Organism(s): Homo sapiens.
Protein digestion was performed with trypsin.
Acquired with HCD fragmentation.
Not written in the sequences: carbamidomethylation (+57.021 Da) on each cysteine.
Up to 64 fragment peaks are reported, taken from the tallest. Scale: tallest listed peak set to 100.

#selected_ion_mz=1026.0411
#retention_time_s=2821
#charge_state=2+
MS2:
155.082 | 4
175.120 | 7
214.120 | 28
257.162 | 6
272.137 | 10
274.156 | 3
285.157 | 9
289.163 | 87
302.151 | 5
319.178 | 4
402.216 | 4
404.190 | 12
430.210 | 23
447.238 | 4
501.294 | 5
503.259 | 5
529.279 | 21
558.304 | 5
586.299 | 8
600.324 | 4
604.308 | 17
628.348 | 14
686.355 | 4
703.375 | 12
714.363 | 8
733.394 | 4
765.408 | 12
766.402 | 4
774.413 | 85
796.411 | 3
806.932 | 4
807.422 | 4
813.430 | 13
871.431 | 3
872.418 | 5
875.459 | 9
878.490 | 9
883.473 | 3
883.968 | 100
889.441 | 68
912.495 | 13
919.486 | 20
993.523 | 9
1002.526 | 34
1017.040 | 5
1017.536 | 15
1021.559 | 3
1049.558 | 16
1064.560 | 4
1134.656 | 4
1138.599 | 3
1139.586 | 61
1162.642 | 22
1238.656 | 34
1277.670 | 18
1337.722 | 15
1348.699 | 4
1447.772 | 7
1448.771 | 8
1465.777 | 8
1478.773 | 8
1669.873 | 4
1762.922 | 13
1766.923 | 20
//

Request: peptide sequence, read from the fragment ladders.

The precursor sits at m/z 1026.0411 with charge 2+, so the neutral mass is 2050.068 Da.

Start at 19.018 (water plus a proton) and follow the y series from the C-terminus:
y1 175.120: +156.102 = R
y2 289.163: +114.043 = N
y3 404.190: +115.027 = D
y4 503.259: +99.069 = V
y5 604.308: +101.049 = T
y6 703.375: +99.067 = V
y7 774.413: +71.038 = A
y8 889.441: +115.028 = maybe D
y9 1002.526: +113.085 = L/I
y10 1139.586: +137.060 = H
y11 1238.656: +99.070 = V
y12 1337.722: +99.066 = V
y13 1465.777: +128.055 = Q
y15 1669.873: +204.096 = a gap (could be F + G, in either order)
y16 1766.923: +97.050 = P
Last y ion to whole peptide (MH+): 284.15 = a gap (could be Q + R, in either order)

b-ion series, N-terminus onward, starting at 1.007 (a proton):
b ion 214.120: +213.113 = a gap (could be G + R, or N + V, in either order)
b ion 285.157: +71.037 = A
b ion 586.299: +301.142 = an open gap
b ion 714.363: +128.064 = Q
b ion 813.430: +99.067 = V
b ion 912.495: +99.065 = V
b ion 1049.558: +137.063 = H
b ion 1162.642: +113.084 = L/I
b ion 1277.670: +115.028 = maybe D
b ion 1348.699: +71.029 = A
b ion 1447.772: +99.073 = V
b ion 1762.922: +315.150 = an open gap
MH+ - H2O - last b ion: 270.14 = a gap (could be N + R, in either order)

What the steps support is <213.113>AP<204.096>QVVHL<115.028>AVTVDNR; they leave the rest open. Any L could be I.

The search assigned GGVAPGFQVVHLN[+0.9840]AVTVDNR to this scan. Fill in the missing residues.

Gap 213.113 -> GGV (213.111)
Gap 204.096 -> GF (204.090)
Gap 115.028 -> N[+0.9840] (115.027)
Total: 2050.060 Da calculated, 2050.068 Da from the precursor.

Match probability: 99%
Identified fragments:
y(1): 175.120
y(2): 289.163
y(3): 404.190
y(4): 503.259
y(5): 604.308
y(6): 703.375
y(7): 774.413
y(8): 889.441
y(9): 1002.526
y(10): 1139.586
y(11): 1238.656
y(12): 1337.722
y(13): 1465.777
y(13)^2+: 733.394
y(14)^2+: 806.932
y(15): 1669.873
y(16): 1766.923
y(16)^2+: 883.968
y(17)^2+: 919.486
b(3): 214.120
b(4): 285.157
b(7): 586.299
b(8): 714.363
b(9): 813.430
b(10): 912.495
b(11): 1049.558
b(12): 1162.642
b(13): 1277.670
b(14): 1348.699
b(15): 1447.772
b(18): 1762.922
y(2)-NH3: 272.137
y(6)-NH3: 686.355
y(8)-H2O: 871.431
y(8)-NH3: 872.418
y(16)-NH3^2+: 875.459
b(16)-NH3^2+: 766.402
a(4): 257.162
a(7): 558.304
a(11): 1021.559
precursor-H2O^2+: 1017.040
precursor-NH3^2+: 1017.536
internal PG: 155.082
internal PGF: 302.151
internal PGFQ: 430.210
internal PGFQV: 529.279
internal PGFQVV: 628.348
b(15) iso1: 1448.771